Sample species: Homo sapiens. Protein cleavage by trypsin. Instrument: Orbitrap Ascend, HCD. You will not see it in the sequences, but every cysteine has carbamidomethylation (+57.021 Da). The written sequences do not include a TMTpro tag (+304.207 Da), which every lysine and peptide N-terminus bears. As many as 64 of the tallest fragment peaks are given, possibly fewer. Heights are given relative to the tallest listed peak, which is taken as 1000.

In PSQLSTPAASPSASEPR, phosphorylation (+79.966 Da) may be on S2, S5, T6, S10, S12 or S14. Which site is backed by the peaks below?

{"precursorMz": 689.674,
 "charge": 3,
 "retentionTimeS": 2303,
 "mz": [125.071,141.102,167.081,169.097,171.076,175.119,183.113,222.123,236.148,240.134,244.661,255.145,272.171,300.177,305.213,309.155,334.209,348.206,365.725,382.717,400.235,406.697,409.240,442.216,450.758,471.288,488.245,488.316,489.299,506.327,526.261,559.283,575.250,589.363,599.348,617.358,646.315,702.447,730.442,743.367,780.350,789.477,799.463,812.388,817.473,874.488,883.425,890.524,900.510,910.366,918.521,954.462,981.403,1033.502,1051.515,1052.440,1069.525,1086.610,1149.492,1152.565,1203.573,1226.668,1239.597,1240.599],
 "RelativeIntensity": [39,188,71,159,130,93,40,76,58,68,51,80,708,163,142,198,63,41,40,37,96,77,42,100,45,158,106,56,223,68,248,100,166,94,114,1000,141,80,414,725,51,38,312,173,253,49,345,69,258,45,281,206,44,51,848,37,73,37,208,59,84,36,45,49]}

The peptide is PSQLSTPAAS[+79.9663]PSASEPR; the site is S10. Placement on S10 fits y6 at 646.315 and y7 at 743.367; placement on S12 does not. A fit to y11^2 at 575.250, b6 at 918.521 and y11 at 1149.492 is obtained with S10 and not with T6. Compatible with y4 at 488.245, y6 at 646.315 and y7 at 743.367: S10. Not compatible: S14.

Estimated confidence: very high
Peak labels: 141.102 PA-CO internal; 169.097 PA internal; 175.119 y1; 240.134 PAA internal; 255.145 y2-NH3; 272.171 y2; 305.213 whole tag; 406.697 y8-H3PO4^2; 442.216 y9-H3PO4^2; 471.288 b2-H2O; 488.245 y4; 489.299 b2; 526.261 y11-H3PO4^2; 559.283 y5; 575.250 y11^2; 589.363 a3; 599.348 b3-H2O; 617.358 b3; 646.315 y6; 702.447 a4; 730.442 b4; 743.367 y7; 789.477 a5; 799.463 b5-H2O; 812.388 y8-H3PO4; 817.473 b5; 883.425 y9-H3PO4; 890.524 a6; 900.510 b6-H2O; 910.366 y8; 918.521 b6; 954.462 y10-H3PO4; 981.403 y9; 1051.515 y11-H3PO4; 1052.440 y10; 1086.610 b8; 1149.492 y11; 1152.565 y12-H3PO4; 1226.668 b10-H3PO4; 1239.597 y13-H3PO4; 1240.599 y13-H3PO4 M+1